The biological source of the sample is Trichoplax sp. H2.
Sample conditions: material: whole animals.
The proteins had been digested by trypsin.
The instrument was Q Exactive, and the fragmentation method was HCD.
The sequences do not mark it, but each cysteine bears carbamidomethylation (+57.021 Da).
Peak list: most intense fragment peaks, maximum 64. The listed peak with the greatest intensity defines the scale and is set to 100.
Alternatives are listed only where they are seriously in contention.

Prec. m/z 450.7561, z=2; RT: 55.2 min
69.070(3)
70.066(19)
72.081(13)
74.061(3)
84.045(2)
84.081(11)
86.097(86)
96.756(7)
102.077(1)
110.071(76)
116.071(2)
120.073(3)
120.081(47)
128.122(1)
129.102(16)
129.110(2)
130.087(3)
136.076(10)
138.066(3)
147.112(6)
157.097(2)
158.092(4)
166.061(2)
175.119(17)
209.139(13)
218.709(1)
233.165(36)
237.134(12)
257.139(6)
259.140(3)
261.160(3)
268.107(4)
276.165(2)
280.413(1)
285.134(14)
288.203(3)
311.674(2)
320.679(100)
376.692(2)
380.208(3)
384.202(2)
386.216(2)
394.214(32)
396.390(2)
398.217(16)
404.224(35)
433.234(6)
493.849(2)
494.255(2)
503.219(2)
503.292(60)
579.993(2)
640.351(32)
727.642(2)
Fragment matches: 175.119 y1 +R | 276.165 y2 +T | 404.224 y3 +Q | 503.292 y4 +V | 640.351 y5 +H | 320.679 y5²⁺ | 394.214 y6²⁺ +F | 261.160 b2 +IF | 398.217 b3 +H | 158.092 y1-NH3 | 259.140 y2-NH3 | 386.216 y3-H2O | 311.674 y5-H2O²⁺ | 380.208 b3-H2O | 233.165 a2 | 209.139 internal HV-CO | 237.134 internal HV | 257.139 internal FH-CO | 285.134 internal FH | 384.202 internal FHV | 72.081 imm V | 74.061 imm T | 84.045 imm Q-NH3 | 86.097 imm L/I | 110.071 imm H | 120.081 imm F
Candidate peptides:
1) IFHVQTR	very high
Modified residues: none; Formula: C41H65N13O10; Monoisotopic mass: 899.4977 Da; Mass error: -0.1 ppm; Matched intensity: 84%